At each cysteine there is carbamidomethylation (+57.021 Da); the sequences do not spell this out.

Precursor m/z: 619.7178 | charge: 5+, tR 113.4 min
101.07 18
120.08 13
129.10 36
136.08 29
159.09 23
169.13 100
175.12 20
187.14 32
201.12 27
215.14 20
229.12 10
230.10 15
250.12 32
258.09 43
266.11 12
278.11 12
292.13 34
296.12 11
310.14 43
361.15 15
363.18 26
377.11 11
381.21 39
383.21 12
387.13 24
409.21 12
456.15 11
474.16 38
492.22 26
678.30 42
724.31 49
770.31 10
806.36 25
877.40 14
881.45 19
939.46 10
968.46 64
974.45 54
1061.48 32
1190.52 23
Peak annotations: imm. Y (136.08), imm. W (159.09), y1 (175.12), a2 (250.12), b2 (278.11), b3-H2O (361.15), y3 (383.21), y8 (968.46)
Sequences that fit: {"NYTLVSGGTDNHLIWVNLKPMEIDAHR at M+1": 0.55}

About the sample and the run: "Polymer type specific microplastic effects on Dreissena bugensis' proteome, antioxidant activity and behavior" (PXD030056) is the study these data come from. The material is from Dreissena rostriformis bugensis. Sample conditions: material: digestive gland. The proteins were cleaved with trypsin. MS used: Q Exactive HF-X.